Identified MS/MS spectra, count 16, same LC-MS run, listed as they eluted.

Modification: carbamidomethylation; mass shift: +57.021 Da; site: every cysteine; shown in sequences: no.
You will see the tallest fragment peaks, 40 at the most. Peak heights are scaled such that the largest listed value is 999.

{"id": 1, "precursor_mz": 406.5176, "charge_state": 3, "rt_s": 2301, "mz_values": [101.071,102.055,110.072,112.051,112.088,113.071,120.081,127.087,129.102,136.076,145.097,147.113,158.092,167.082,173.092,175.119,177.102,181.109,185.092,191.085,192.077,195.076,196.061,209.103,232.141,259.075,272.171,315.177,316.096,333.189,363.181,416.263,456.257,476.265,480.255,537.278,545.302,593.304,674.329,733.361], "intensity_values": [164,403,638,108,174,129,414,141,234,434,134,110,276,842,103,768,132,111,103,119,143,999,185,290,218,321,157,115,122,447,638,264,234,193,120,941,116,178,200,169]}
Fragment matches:
ion	m/z
imm Q	101.071
a1	102.055
imm H	110.072
imm R-NH3	112.088
y1-NH3	158.092
y1	175.119
b2-H2O	259.075
y3	363.181
y4	476.265
y6	733.361
Leading candidate: EM(ox)AHQELGMR
Posterior probability: 90%
Backbone bonds with an ion: 4 of 9
Protein match: Translation initiation factor IF-3 (infC, Q7WKF6)
Residues: 111-120

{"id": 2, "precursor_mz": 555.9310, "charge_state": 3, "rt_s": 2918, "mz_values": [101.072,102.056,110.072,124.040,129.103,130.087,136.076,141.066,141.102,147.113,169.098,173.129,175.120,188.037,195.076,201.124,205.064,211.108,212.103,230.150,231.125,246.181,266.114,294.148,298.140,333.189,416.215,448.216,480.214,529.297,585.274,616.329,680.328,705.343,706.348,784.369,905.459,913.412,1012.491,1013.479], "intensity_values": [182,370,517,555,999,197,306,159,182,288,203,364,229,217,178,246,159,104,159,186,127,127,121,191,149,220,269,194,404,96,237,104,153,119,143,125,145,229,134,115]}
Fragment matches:
ion	m/z
imm E	102.056
imm H	110.072
y1-H2O	129.103
y1-NH3	130.087
imm Y	136.076
b3-H2O(2+)	141.102
y1	147.113
y2-CH4SO	230.150
y2	294.148
y4-CH4SO	416.215
y4	480.214
y5-CH4SO	529.297
b10-NH3(2+)	585.274
y6-CH4SO	616.329
y6	680.328
Leading candidate: LGKHEYEESIGEM(ox)K
Posterior probability: 90%
Backbone bonds with an ion: 4 of 13
Protein match: Bacterioferritin (bfr, A0ABR4RG81)
Residues: 40-53
Likely also present: NPAEIKVEAQHDASR/3 at m/z 555.62, with y1 175.120, b2 212.103, y3 333.189, y4 448.216, y7 784.369, y8 913.412

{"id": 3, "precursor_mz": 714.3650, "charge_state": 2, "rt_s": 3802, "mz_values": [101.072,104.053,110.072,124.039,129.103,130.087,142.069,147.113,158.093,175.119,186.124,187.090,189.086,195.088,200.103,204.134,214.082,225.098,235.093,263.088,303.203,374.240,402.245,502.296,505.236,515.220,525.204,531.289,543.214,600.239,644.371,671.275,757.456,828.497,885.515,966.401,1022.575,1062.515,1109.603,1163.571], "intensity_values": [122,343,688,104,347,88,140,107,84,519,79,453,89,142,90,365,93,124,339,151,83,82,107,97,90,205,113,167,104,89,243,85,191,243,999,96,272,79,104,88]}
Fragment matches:
ion	m/z
imm Q	101.072
imm H	110.072
y1-NH3	158.093
y1	175.119
int(HG)	195.088
b3-H2O	214.082
int(SH)	225.098
y3	402.245
a6	515.220
b6-H2O	525.204
y4	531.289
b6	543.214
b7	600.239
y5	644.371
b8	671.275
y6	757.456
y7	828.497
y8	885.515
y9	1022.575
y10	1109.603
Leading candidate: GSSSSHGALLEQVR
Posterior probability: 99%
Backbone bonds with an ion: 9 of 13
Protein match: Urease subunit alpha (ureC, O08400)
Residues: 202-215

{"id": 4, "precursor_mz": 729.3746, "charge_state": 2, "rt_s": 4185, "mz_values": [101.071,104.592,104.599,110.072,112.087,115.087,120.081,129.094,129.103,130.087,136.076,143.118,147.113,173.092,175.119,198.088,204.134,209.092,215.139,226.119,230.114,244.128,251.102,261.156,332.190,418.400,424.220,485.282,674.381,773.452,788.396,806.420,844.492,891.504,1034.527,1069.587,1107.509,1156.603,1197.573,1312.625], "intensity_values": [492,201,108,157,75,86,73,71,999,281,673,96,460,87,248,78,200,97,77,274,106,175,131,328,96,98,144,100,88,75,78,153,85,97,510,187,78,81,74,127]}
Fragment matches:
ion	m/z
imm Q	101.071
imm R-NH3	112.087
y1-H2O	129.103
y1-NH3	130.087
imm Y	136.076
y1	147.113
y2-NH3	244.128
y2	261.156
y3	424.220
b4	485.282
b7-H2O	788.396
b7	806.420
b9	1034.527
Leading candidate: RTQVYGTIDYNK
Posterior probability: 90%
Backbone bonds with an ion: 5 of 11
Protein match: Gram-negative porin (L490_4375, A0ABR4RQ63)
Residues: 317-328

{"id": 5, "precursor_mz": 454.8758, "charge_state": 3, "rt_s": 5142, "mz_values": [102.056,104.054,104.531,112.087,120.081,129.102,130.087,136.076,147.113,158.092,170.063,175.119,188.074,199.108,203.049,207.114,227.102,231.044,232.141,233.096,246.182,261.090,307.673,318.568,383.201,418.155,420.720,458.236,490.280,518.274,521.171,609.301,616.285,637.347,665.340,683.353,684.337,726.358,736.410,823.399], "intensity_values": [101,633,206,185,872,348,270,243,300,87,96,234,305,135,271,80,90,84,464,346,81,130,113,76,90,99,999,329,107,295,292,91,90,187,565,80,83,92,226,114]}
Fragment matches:
ion	m/z
imm E	102.056
imm M	104.054
imm R-NH3	112.087
imm F	120.081
y1-NH3	158.092
y1	175.119
int(PE-CO)	199.108
int(PE)	227.102
y2	232.141
a2	233.096
b2	261.090
y5(2+)	307.673
int(PER)	383.201
y7(2+)	420.720
y4	458.236
int(PERPE)	609.301
y10(2+)	616.285
y6-NH3	726.358
y7-NH3	823.399
Leading candidate: MEFDPERPEGR
Posterior probability: 99%
Backbone bonds with an ion: 7 of 10
Protein match: Phosphoenolpyruvate synthase (ppsA, A0ABR4RGW5)
Residues: 260-270

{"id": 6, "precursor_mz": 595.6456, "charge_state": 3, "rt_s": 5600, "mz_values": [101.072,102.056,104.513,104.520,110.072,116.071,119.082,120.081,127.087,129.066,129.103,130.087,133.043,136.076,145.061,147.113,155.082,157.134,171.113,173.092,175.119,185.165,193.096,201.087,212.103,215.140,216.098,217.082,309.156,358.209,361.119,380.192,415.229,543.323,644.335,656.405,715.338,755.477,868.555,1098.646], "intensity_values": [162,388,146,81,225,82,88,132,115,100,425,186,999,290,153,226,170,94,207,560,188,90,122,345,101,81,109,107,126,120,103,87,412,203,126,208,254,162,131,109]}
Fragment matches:
ion	m/z
imm Q	101.072
imm E	102.056
y1-H2O	129.103
y1-NH3	130.087
imm C(cam)	133.043
y1	147.113
a2	173.092
b2	201.087
y3	358.209
b3	361.119
y4	415.229
y5	543.323
y6	656.405
y7	755.477
y8	868.555
y10	1098.646
Leading candidate: AECPTQTEIVIKGPNK
Posterior probability: 99%
Backbone bonds with an ion: 10 of 15
Protein match: Large ribosomal subunit protein uL6 (rplF, Q7WRA8)
Residues: 123-138

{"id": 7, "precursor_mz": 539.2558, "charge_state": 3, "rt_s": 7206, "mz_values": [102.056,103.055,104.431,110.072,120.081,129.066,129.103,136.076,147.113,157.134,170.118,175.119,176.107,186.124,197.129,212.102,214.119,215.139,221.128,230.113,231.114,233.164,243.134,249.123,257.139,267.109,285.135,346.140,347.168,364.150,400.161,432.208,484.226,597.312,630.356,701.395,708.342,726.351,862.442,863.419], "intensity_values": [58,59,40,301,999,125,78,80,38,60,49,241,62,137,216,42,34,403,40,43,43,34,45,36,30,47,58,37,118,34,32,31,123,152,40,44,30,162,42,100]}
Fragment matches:
ion	m/z
a1	102.056
imm H	110.072
imm F	120.081
y1	175.119
a2	215.139
int(FT-CO)	221.128
int(FT-H2O)	231.114
b2	243.134
int(FT)	249.123
int(FH-CO)	257.139
int(HE)	267.109
int(FH)	285.135
int(FTD-H2O)	346.140
y3	347.168
int(FTD)	364.150
int(DFH)	400.161
y7(2+)	432.208
y4	484.226
y5	597.312
y6-H2O	708.342
y6	726.351
y7	863.419
Leading candidate: EIFTDFHELHGDR
Posterior probability: 99%
Backbone bonds with an ion: 7 of 12
Protein match: Acetyl-coenzyme A carboxylase carboxyl transferase subunit alpha (accA, Q7WLK8)
Residues: 78-90

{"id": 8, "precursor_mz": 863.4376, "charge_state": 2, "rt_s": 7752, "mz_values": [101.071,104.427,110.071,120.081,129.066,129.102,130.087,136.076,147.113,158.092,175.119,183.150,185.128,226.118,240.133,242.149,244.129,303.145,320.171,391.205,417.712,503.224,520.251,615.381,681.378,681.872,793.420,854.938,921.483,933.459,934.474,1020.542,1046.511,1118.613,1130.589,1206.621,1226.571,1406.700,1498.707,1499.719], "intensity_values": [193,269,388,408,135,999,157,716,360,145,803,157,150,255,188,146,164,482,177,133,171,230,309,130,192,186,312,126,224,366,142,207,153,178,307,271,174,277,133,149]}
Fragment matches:
ion	m/z
imm Q	101.071
imm Y	136.076
y1-NH3	158.092
y1	175.119
int(QP)	226.118
b2-NH3	303.145
b2	320.171
b3	391.205
b4-NH3	503.224
b4	520.251
y7	793.420
precursor-NH3(2+)	854.938
y8	921.483
b7	933.459
y9	1020.542
y10	1206.621
y12	1406.700
Leading candidate: YRAEWVQPISGTYR
Posterior probability: 99%
Backbone bonds with an ion: 7 of 13
Protein match: Glutathione hydrolase proenzyme (ggt_1, A0ABR4RG73)
Residues: 240-253

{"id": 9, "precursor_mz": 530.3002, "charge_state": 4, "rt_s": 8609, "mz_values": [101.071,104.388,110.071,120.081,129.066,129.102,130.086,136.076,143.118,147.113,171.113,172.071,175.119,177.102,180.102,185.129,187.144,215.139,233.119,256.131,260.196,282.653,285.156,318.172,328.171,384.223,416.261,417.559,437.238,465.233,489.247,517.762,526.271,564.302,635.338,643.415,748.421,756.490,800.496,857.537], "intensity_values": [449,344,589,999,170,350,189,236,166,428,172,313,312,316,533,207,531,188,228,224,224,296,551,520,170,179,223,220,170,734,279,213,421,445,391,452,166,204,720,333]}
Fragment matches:
ion	m/z
imm Q	101.071
imm H	110.071
y1-H2O	129.102
y1-NH3	130.086
int(VA-CO)	143.118
y1	147.113
int(VA)	171.113
int(GN)	172.071
int(AL)	185.129
int(TL-CO)	187.144
int(TL)	215.139
b4(2+)	233.119
y2	260.196
b5(2+)	282.653
int(GQV)	285.156
b6(2+)	318.172
b3	328.171
int(GNIV)	384.223
a4	437.238
b4	465.233
b10(2+)	489.247
b11(2+)	517.762
b5	564.302
b6	635.338
y6	643.415
b7	748.421
y7	756.490
y8	857.537
Leading candidate: RGNHVALGGDGQVTLGNIVIK
Posterior probability: 99%
Backbone bonds with an ion: 12 of 20
Protein match: ATP-dependent protease subunit HslV (hslV, Q7WQZ3)
Residues: 14-34

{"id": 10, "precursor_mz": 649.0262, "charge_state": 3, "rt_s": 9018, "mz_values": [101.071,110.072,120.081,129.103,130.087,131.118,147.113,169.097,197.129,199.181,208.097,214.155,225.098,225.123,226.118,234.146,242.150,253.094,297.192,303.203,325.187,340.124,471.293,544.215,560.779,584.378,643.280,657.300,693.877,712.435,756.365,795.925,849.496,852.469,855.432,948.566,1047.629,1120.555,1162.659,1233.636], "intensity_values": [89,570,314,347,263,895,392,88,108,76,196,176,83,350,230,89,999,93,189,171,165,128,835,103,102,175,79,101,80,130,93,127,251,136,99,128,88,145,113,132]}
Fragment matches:
ion	m/z
imm Q	101.071
imm H	110.072
imm F	120.081
y1-H2O	129.103
y1-NH3	130.087
y1	147.113
int(PA)	169.097
a2	214.155
int(SH)	225.098
b2-NH3	225.123
int(PAG)	226.118
b2	242.150
int(HD)	253.094
y3	303.203
int(PAGV)	325.187
int(SHD)	340.124
y5	471.293
y6	584.378
y13(2+)	693.877
y7	712.435
y15(2+)	795.925
y8	849.496
y16(2+)	852.469
y9	948.566
y10	1047.629
y11	1162.659
b11	1233.636
Leading candidate: LQLGFSHDVVHQLPAGVK
Posterior probability: 99%
Backbone bonds with an ion: 12 of 17
Protein match: Large ribosomal subunit protein uL6 (rplF, Q7WRA8)
Residues: 105-122

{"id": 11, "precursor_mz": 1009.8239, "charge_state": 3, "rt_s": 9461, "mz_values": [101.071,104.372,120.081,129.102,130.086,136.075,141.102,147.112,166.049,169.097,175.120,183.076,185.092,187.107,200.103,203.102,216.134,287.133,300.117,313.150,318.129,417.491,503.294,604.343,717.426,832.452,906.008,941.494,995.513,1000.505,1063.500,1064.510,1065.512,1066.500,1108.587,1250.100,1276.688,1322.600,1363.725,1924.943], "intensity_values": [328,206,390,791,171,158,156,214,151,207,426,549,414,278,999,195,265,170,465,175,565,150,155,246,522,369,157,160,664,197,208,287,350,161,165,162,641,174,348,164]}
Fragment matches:
ion	m/z
imm Q	101.071
imm Y	136.075
int(PA-CO)	141.102
int(PA)	169.097
y1	175.120
b2-NH3	183.076
int(PS)	185.092
int(SV)	187.107
b2	200.103
int(SK)	216.134
b3	287.133
y4	503.294
y5	604.343
y6	717.426
y7	832.452
y8	995.513
y9	1108.587
y11	1276.688
y12	1363.725
Leading candidate: AQSGSVTEESKPSTQM(ox)SPALYDLTSLQR
Posterior probability: 90%
Backbone bonds with an ion: 11 of 27
Protein match: DNA topoisomerase (topB_1, A0ABR4RIT1)
Residues: 270-297

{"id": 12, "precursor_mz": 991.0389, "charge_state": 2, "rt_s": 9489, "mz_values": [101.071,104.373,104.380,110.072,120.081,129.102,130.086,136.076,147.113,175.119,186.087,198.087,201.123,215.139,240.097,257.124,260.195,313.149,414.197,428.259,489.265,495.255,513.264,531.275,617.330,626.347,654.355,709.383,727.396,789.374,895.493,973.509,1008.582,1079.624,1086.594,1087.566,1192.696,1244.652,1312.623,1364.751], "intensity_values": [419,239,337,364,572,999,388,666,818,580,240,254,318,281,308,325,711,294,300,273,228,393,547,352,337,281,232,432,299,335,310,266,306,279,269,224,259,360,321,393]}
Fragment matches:
ion	m/z
imm Q	101.071
y1-H2O	129.102
y1-NH3	130.086
y1	147.113
b2	201.123
y2	260.195
int(ANDL)	414.197
b4	428.259
y4	489.265
y6	617.330
b6	654.355
y8	789.374
b8	895.493
y10	973.509
b9	1008.582
b10	1079.624
y11	1086.594
b11	1192.696
b13	1364.751
Leading candidate: LSARPEQIIAIGDGANDLK
Posterior probability: 99%
Backbone bonds with an ion: 11 of 18
Protein match: Phosphoserine phosphatase (serB, A0ABR4RLB3)
Residues: 229-247

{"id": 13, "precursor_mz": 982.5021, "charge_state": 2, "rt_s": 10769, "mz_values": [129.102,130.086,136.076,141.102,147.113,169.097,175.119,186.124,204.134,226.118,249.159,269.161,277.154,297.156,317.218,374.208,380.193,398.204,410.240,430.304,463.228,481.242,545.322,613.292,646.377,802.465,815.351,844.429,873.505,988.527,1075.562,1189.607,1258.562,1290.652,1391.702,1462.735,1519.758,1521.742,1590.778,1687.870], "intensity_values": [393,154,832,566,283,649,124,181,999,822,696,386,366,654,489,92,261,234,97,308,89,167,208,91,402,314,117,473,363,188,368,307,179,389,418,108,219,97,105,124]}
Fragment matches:
ion	m/z
y1-H2O	129.102
y1-NH3	130.086
imm Y	136.076
int(PA-CO)	141.102
y1	147.113
int(PA)	169.097
y2-H2O	186.124
y2	204.134
int(PAG)	226.118
a2	249.159
b2	277.154
int(PAGA)	297.156
y3	317.218
b3	374.208
int(PAGAT)	398.204
y4	430.304
y6	646.377
y8	802.465
y18(2+)	844.429
y9	873.505
y10	988.527
y11	1075.562
y12	1189.607
y13	1290.652
y14	1391.702
y15	1462.735
y16	1519.758
Leading candidate: LYPAGATTNSDAGVTDLLGK
Posterior probability: 99%
Backbone bonds with an ion: 16 of 19
Protein match: Dihydroorotase (pyrC_1, A0ABR4RA42)
Residues: 109-128

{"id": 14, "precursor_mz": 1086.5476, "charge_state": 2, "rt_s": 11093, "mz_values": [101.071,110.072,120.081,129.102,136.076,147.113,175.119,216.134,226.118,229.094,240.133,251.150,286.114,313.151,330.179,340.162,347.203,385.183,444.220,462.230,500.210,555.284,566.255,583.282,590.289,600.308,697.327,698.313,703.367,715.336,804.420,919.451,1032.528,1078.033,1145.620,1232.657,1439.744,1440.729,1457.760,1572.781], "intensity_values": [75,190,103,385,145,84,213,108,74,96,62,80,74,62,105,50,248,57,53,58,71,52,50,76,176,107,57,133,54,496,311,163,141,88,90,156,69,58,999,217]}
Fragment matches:
ion	m/z
imm Q	101.071
y1	175.119
b2	216.134
int(PQ)	226.118
int(NN)	229.094
int(NNG)	286.114
b3-NH3	313.151
b3	330.179
y3	347.203
int(NNGV)	385.183
b4	444.220
y4	462.230
b6-NH3	583.282
y6	590.289
b6	600.308
b7-H2O	697.327
b7-NH3	698.313
y7	703.367
b7	715.336
y8	804.420
y9	919.451
y10	1032.528
precursor-NH3(2+)	1078.033
y11	1145.620
y12	1232.657
y14-H2O	1439.744
y14-NH3	1440.729
y14	1457.760
y15	1572.781
Leading candidate: SKNNGVDPQSLIDTLGADTAR
Posterior probability: 99%
Backbone bonds with an ion: 15 of 20
Protein match: Leucine--tRNA ligase (leuS, Q7WH33)
Residues: 643-663

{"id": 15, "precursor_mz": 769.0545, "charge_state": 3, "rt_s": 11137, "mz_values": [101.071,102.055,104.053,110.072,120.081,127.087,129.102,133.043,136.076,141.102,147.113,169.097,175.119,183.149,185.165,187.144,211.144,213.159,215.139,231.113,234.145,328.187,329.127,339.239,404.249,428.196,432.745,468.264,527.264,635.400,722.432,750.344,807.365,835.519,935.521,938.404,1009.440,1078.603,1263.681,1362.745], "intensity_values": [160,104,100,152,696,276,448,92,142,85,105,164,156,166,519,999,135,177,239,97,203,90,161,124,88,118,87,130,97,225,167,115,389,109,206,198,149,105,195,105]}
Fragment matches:
ion	m/z
imm E	102.055
imm M	104.053
imm F	120.081
y1-H2O	129.102
imm C(cam)	133.043
int(PA-CO)	141.102
y1	147.113
int(PA)	169.097
int(IP-CO)	183.149
a2	187.144
int(IP)	211.144
b2	215.139
y2	234.145
int(PLK)	339.239
y4	404.249
y7	750.344
y8	807.365
y9	938.404
y10	1009.440
b10	1078.603
Leading candidate: TIPLKPAVEEAFAMGGCEAVSK
Posterior probability: 90%
Backbone bonds with an ion: 9 of 21
Protein match: Acetyl-coenzyme A synthetase (acs, A0ABR4RKC6)
Residues: 202-223
Likely also present: LVDSPACVVVGQNELSPHLLR/3 at m/z 768.41, with y1 175.119, b2 213.159, b3 328.187, y5 635.400, y6 722.432, y7 835.519, y11 1263.681, y12 1362.745

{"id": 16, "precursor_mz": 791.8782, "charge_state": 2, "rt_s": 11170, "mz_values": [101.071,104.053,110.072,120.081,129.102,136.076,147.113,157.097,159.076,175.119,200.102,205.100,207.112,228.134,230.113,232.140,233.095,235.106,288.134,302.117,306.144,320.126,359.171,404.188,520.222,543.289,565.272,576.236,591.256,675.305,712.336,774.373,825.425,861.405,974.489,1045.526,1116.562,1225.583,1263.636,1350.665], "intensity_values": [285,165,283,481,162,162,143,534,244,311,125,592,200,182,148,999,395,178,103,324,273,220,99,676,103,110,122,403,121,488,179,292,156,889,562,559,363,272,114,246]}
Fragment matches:
ion	m/z
imm M	104.053
imm F	120.081
int(VG-CO)	129.102
int(VG)	157.097
y1	175.119
a2	205.100
int(SF-CO)	207.112
y2	232.140
b2	233.095
int(SF)	235.106
int(SFA-H2O)	288.134
b3-H2O	302.117
int(SFA)	306.144
b3	320.126
y4	404.188
b5-H2O	520.222
y6	576.236
b6-H2O	591.256
y7	675.305
y8	774.373
y9	861.405
y10	974.489
y11	1045.526
y12	1116.562
y13	1263.636
y14	1350.665
Leading candidate: TMSFAALSVVGDGDGR
Posterior probability: 99%
Backbone bonds with an ion: 12 of 15
Protein match: Small ribosomal subunit protein uS5 (rpsE, Q7WRA6)
Residues: 38-53

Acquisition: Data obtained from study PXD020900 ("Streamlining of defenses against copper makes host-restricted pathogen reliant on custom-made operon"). The sample was sourced from Bordetella bronchiseptica. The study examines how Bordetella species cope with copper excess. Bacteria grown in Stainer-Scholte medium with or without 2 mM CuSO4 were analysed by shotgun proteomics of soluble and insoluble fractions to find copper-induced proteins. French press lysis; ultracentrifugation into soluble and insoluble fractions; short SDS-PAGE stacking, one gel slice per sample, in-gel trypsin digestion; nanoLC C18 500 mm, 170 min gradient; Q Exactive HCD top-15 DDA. Recorded for this sample: material: cells; medium: Stainer-Scholte medium. enzyme=trypsin. Instrument of acquisition: Q Exactive.